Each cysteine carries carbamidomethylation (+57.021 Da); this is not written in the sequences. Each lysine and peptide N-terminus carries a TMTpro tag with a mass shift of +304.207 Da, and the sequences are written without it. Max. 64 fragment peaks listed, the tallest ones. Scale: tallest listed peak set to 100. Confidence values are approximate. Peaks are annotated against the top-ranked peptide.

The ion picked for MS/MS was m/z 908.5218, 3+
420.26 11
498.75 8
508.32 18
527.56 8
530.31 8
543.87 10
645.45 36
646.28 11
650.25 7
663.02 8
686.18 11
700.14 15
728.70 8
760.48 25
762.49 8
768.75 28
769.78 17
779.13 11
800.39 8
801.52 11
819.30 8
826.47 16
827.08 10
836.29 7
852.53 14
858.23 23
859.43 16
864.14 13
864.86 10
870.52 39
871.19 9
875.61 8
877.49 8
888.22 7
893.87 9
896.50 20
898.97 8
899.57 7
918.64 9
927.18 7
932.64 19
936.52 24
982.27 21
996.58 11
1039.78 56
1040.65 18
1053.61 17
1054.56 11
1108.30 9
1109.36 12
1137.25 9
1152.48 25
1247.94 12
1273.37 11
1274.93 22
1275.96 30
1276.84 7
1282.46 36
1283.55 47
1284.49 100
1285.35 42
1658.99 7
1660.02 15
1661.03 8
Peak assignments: y2 (508.32), y3 (645.45), y4 (760.48), y6 (996.58), y6++ (498.75), y7 (1053.61), y7++ (527.56), y10++ (663.02), y13++ (819.30), y16++ (1152.48), y16+++ (768.75), b1 (420.26), b2 (852.53), b4++ (543.87), b7++ (700.14), b8++ (728.70), b9++ (779.13), b11++ (864.14), b13++ (982.27), b14++ (1039.78), b15++ (1108.30), y15-H2O++ (927.18), b12++ or b3-NH3 (932.64), y3 iso1 (646.28), y7 iso1 (1054.56)
Match: DKPHVNVGTIGHVDHGK as its M+1 isotope
Assignment confidence: tentative
Not ruled out: DKPHVN[Deamidated]VGTIGHVDHGK - doubtful
Deamidation and a 13C precursor both add about 1 Da.

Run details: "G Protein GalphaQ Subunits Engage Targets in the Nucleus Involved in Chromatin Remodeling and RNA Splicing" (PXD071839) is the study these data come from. The origin of the sample is Homo sapiens. Experimental condition: strain: HEK293A; material: cells; extract: streptavidin pulldown of biotinylated proteins; multiplexed conditions: Galphaq(Q209L)-TurboID, Galphaq(wild type)-TurboID, TurboID-CaaX control. Protein digestion was performed with trypsin. Instrument: Orbitrap Fusion; fragmentation: CID. MS2 resolution: low (0.5 m/z tolerance).